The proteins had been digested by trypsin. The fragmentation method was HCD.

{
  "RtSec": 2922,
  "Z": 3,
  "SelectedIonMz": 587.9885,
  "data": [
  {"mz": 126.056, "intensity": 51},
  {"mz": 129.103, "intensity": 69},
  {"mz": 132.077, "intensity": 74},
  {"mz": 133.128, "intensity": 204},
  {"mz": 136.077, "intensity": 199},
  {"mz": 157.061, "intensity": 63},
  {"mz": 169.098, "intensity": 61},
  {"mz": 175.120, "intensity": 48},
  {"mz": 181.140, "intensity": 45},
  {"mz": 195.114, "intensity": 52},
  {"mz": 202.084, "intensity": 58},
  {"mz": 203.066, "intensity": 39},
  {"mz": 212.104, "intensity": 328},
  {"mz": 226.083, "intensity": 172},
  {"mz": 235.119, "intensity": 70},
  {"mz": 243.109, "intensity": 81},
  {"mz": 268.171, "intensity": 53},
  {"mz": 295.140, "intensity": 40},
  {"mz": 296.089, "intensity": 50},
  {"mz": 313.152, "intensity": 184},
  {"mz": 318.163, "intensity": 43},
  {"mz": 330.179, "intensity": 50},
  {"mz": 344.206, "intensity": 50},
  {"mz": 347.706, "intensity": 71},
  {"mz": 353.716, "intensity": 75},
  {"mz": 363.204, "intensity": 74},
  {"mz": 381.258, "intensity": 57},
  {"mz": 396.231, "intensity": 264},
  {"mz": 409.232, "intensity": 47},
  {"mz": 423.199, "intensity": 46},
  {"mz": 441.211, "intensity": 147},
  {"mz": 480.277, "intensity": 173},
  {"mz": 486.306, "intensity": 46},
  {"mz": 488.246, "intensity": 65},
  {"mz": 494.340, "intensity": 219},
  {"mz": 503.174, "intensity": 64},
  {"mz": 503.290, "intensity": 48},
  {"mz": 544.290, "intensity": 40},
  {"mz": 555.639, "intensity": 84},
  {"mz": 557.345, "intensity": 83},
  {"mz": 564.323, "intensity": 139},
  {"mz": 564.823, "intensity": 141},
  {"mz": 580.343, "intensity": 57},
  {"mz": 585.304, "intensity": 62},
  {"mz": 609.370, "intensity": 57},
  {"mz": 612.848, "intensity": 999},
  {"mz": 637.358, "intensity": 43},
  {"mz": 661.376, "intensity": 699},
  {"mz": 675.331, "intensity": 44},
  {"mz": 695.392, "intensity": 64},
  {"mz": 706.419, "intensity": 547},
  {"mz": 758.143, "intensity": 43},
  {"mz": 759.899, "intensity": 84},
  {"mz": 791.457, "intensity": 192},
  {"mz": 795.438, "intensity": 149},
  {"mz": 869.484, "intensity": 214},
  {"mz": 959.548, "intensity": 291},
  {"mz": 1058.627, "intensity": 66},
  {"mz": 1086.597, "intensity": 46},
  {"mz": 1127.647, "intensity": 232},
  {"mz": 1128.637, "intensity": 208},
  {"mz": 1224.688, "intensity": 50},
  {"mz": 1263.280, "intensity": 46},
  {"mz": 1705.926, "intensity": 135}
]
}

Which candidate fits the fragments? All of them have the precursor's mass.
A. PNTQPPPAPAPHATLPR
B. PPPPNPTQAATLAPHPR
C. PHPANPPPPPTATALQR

Answer: A
The b and y ions that match come to 16 for A, 5 for B and 2 for C.

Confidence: very high
Ion assignments: int PA 169.10, y1 175.12, int PP 195.11, b2 212.10, int PH 235.12, b3-H2O 295.14, b3 313.15, y6^2+ 347.71, int PPPA 363.20, y7^2+ 396.23, b4-H2O 423.20, b4 441.21, y9^2+ 480.28, y4 486.31, y16^3+ 555.64, y5 557.35, y11^2+ 564.32, y11^2+ isotope 564.82, y12^2+ 612.85, y13^2+ 661.38, y7 791.46, y9 959.55, y11 1127.65, y12 1224.69